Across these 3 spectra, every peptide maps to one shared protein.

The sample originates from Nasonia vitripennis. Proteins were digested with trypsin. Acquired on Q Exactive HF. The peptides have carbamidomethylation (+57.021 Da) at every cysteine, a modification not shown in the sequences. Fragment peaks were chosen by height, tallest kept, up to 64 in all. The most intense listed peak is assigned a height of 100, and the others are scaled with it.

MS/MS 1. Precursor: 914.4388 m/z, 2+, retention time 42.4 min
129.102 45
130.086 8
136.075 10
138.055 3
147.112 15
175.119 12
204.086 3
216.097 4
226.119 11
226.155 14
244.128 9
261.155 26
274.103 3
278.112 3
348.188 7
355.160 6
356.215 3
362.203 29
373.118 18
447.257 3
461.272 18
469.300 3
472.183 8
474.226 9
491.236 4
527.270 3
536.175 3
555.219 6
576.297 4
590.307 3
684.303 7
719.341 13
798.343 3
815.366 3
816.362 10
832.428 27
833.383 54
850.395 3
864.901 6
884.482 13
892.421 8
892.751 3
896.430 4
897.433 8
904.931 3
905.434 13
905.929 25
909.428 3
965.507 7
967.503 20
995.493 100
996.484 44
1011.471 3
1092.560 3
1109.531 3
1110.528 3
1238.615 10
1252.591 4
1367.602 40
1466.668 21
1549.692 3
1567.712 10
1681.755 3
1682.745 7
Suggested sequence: YGNRVELYPCDVTNK [0.99]
Labelled peaks: 147.112 y(1) | 261.155 y(2) | 362.203 y(3) | 461.272 y(4) | 576.297 y(5) | 833.383 y(7) | 1109.531 y(9) | 491.236 b(4) | 590.307 b(5) | 719.341 b(6) | 832.428 b(7) | 995.493 b(8) | 1367.602 b(11) | 684.303 b(11)^2 | 1466.668 b(12) | 1567.712 b(13) | 1681.755 b(14) | 129.102 y(1)-H2O | 130.086 y(1)-NH3 | 244.128 y(2)-NH3 | 815.366 y(7)-H2O | 816.362 y(7)-NH3 | 1549.692 b(13)-H2O | 967.503 a(8) | 905.434 p-H2O^2 | 905.929 p-NH3^2 | 216.097 TN internal | 373.118 PCD internal | 472.183 PCDV internal | 136.075 immonium Y | 1110.528 y(9) isotope

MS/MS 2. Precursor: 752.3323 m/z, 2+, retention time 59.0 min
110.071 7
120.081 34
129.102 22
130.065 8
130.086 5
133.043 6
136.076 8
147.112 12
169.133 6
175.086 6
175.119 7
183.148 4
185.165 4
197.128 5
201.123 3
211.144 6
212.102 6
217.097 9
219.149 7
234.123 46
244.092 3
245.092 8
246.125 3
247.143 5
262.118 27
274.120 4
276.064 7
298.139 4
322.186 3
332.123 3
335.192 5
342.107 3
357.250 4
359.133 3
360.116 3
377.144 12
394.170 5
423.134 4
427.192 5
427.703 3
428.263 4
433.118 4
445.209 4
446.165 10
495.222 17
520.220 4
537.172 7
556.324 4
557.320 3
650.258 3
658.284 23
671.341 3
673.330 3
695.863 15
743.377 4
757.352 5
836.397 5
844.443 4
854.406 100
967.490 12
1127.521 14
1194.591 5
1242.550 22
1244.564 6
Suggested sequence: NFDCLPVYCSTK [0.99]
Labelled peaks: 147.112 y(1) | 335.192 y(3) | 495.222 y(4) | 658.284 y(5) | 757.352 y(6) | 854.406 y(7) | 427.703 y(7)^2 | 967.490 y(8) | 1127.521 y(9) | 1242.550 y(10) | 262.118 b(2) | 377.144 b(3) | 537.172 b(4) | 650.258 b(5) | 129.102 y(1)-H2O | 130.086 y(1)-NH3 | 836.397 y(7)-H2O | 245.092 b(2)-NH3 | 359.133 b(3)-H2O | 360.116 b(3)-NH3 | 234.123 a(2) | 169.133 PV-CO internal | 183.148 LP-CO internal | 197.128 PV internal | 211.144 LP internal | 246.125 CL-CO internal | 274.120 CL internal | 276.064 DC internal | 423.134 FDC internal | 520.220 PVYC internal | 120.081 immonium F | 133.043 immonium C(cam) | 136.076 immonium Y

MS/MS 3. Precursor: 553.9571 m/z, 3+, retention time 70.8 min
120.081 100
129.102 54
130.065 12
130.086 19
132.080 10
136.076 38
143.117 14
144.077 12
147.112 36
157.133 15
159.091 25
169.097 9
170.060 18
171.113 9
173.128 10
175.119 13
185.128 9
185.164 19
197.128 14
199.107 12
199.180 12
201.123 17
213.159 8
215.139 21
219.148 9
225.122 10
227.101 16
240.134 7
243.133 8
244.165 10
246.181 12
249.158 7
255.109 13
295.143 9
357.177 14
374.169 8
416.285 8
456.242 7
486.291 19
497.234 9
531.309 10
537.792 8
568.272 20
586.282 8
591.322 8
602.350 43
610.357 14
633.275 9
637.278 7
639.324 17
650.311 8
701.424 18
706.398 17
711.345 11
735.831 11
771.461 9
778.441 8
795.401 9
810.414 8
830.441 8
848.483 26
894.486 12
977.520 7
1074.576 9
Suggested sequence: ELGSQAPEFVADAVVK [0.99]
Labelled peaks: 147.112 y(1) | 246.181 y(2) | 173.128 y(3)^2 | 416.285 y(4) | 531.309 y(5) | 602.350 y(6) | 701.424 y(7) | 848.483 y(8) | 977.520 y(9) | 1074.576 y(10) | 537.792 y(10)^2 | 243.133 b(2) | 586.282 b(6) | 129.102 y(1)-H2O | 130.086 y(1)-NH3 | 225.122 b(2)-H2O | 497.234 b(5)-H2O | 568.272 b(6)-H2O | 215.139 a(2) | 357.177 VADA internal | 374.169 PEF internal | 120.081 immonium F

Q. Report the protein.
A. Uncharacterized protein (A0A7M7PW38).

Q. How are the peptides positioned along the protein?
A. YGNRVELYPCDVTNK (54-68), NFDCLPVYCSTK (144-155), ELGSQAPEFVADAVVK (209-224).

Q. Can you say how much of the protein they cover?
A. Out of 261 residues, 43; that is 16%.